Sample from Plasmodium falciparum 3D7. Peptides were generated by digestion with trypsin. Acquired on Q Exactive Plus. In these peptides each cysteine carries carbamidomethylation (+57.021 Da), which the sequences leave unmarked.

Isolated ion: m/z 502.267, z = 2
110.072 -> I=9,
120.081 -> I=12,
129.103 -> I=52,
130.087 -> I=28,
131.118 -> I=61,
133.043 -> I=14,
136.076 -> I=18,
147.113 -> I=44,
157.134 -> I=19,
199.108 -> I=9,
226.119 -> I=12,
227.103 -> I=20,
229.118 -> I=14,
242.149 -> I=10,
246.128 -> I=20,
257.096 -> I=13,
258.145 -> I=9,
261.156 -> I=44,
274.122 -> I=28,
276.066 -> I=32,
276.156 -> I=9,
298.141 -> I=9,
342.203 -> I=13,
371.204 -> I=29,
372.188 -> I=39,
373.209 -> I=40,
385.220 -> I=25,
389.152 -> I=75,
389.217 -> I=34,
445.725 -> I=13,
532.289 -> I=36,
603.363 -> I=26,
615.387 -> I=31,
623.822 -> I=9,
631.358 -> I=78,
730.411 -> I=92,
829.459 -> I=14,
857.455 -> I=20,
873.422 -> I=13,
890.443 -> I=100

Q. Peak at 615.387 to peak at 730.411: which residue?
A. Taking the difference yields 115.024, in agreement with aspartate (D), residue mass 115.027.

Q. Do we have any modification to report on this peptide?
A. No, nothing to report.

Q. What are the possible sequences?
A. ICDLIQNK [very strong, 99%]

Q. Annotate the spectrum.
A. 890.443 [y7], 730.411 [y6], 389.152 [b3], 129.103 [y1-H2O], 261.156 [y2], 147.113 [y1], 372.188 [y3-NH3], 389.217 [y3], 276.066 [internal CD], 615.387 [y5], 371.204 [y3-H2O], 130.087 [y1-NH3], 274.122 [b2], 246.128 [a2], 133.043 [Imm-C(cam)], 229.118 [internal DL], 873.422 [y7-NH3], 445.725 [y7²⁺], 342.203 [internal DLI], 242.149 [internal IQ]
Probable co-eluting peptide: RLDFVPEK (2+, m/z 502.28): 276.156 [y2], 373.209 [y3], 385.220 [b3], 532.289 [b4], 631.358 [b5], 857.455 [b7]